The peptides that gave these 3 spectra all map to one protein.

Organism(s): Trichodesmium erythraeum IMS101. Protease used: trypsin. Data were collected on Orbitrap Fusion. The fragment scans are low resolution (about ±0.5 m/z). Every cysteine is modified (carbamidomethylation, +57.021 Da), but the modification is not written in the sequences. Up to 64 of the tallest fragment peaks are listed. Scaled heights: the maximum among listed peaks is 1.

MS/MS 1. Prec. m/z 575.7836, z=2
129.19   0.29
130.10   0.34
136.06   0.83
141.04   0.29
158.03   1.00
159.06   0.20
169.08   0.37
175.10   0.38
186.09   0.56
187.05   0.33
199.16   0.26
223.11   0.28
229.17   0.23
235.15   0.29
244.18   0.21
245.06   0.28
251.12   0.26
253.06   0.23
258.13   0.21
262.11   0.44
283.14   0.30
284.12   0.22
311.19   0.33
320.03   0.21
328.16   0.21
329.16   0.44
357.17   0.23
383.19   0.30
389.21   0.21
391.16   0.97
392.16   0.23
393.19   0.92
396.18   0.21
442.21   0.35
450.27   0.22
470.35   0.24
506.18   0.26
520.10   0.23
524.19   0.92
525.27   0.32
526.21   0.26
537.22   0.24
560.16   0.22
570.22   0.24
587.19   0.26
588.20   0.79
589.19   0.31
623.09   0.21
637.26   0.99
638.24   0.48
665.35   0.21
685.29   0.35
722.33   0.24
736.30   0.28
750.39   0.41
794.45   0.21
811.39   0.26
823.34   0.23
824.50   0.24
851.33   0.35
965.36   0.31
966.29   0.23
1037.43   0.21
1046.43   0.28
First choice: NANTIIMMDK
Confidence: 0.99
Marked peaks:
158.03: a2
169.08: b2-NH3
186.09: b2
245.06: y2-NH3
262.11: y2
283.14: b3-NH3
383.19: b4-H2O
393.19: y3
506.18: y4-H2O
524.19: y4
525.27: y4 isotope
637.26: y5
638.24: y5 isotope
750.39: y6
851.33: y7
965.36: y8
966.29: y8 isotope

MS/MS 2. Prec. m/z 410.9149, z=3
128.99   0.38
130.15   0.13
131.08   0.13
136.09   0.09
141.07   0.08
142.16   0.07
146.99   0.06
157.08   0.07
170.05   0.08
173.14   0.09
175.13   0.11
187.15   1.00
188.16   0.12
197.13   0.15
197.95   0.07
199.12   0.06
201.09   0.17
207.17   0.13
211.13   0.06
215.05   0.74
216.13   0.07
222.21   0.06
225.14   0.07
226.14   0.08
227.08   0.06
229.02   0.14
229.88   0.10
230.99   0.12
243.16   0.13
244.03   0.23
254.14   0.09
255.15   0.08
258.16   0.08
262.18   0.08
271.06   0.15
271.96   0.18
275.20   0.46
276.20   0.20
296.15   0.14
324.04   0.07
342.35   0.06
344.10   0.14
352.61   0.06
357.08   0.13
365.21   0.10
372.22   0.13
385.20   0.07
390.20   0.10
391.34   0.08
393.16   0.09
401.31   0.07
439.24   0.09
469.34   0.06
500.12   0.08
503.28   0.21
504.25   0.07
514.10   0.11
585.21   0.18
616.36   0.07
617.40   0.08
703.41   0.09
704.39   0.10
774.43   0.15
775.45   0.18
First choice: TIEIASILDKK
Confidence: 0.99
Marked peaks:
128.99: y1-H2O
146.99: y1
187.15: a2
197.13: b2-H2O
215.05: b2
258.16: y2-NH3
275.20: y2
344.10: b3
372.22: y3-H2O
390.20: y3
439.24: b4-H2O
503.28: y4
504.25: y4 isotope
616.36: y5
703.41: y6
774.43: y7

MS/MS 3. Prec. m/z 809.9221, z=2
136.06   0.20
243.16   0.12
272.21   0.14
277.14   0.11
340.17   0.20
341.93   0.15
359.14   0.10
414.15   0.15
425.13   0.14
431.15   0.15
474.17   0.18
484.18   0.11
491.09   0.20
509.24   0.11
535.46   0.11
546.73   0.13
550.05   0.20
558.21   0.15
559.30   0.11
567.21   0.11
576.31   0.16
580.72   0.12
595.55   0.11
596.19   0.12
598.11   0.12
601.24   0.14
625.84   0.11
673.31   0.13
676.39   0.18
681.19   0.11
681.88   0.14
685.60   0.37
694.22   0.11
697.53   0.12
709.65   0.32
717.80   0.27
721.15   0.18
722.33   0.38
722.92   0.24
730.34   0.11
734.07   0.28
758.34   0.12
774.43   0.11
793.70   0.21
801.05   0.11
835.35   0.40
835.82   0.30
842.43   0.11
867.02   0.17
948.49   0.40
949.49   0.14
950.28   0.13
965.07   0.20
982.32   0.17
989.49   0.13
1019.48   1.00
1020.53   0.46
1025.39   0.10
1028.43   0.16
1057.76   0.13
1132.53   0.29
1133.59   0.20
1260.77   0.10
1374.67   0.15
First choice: M(+15.99)PNQIAIIYQGQAR
Confidence: 0.99
Marked peaks:
136.06: immonium Y
359.14: b3
414.15: y4-NH3
431.15: y4
722.33: y6
801.05: precursor-H2O++
835.35: y7
948.49: y8
949.49: y8 isotope
1019.48: y9
1020.53: y9 isotope
1132.53: y10
1133.59: y10 isotope
1260.77: y11
1374.67: y12

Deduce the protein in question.
Cyclic nucleotide-regulated ABC bacteriocin/lantibiotic exporters (Tery_1352, Q116A9).

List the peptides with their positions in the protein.
MPNQIAIIYQGQAR (56-69), TIEIASILDKK (186-196), NANTIIMMDK (960-969).

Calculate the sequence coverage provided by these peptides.
35 of 999 amino acid residues (4%).